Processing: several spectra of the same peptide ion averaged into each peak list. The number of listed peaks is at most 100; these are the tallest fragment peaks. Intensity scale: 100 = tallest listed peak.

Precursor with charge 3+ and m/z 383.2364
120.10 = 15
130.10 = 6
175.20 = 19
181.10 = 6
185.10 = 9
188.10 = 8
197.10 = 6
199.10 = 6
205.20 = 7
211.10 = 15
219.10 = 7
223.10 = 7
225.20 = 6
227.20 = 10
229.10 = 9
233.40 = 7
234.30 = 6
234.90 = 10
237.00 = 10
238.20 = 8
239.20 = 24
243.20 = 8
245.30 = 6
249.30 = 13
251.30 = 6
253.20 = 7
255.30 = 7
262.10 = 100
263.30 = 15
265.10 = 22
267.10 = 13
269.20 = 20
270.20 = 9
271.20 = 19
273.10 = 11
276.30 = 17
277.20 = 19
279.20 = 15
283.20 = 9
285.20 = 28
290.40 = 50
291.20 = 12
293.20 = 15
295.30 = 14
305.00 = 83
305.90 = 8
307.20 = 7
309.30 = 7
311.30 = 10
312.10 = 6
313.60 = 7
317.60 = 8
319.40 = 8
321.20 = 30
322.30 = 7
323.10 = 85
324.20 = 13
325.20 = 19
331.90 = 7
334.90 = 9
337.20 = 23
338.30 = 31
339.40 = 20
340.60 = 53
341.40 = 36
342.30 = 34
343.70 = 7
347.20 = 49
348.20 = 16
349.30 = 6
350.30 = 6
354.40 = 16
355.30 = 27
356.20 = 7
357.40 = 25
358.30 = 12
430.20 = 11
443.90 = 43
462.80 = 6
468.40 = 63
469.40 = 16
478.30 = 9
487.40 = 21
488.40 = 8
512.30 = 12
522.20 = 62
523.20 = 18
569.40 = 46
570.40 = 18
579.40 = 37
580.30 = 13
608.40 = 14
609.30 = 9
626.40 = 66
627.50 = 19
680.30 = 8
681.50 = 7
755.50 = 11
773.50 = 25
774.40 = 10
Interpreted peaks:
262.10  y2
626.40  b6
468.40  b4
522.20  y4
340.60  y6 2+
290.40  y5 2+
569.40  b5
443.90  b8 2+
579.40  y5
285.20  b5 2+
773.50  b7
487.40  b9 2+ or y9-H2O 2+
627.50  b6 isotope
175.20  y1
523.20  y4 isotope
570.40  b5 isotope
469.40  b4 isotope
120.10  F immonium
580.30  y5 isotope
234.90  b4 2+
774.40  b7 isotope
680.30  y6
253.20  b2-NH3
ID: RLVVTGFISR, probability 99%
Mods: none | Elemental formula: C52H90N16O13 | Intensity explained: 40% | Bonds covered: 6 of 9 | Protein's organism: Escherichia coli | Order not shown by the fragments: R1-V4

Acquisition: Organism of origin: Escherichia coli. Precursors were fragmented using CID. Expect fragment mass errors of up to 0.5 m/z.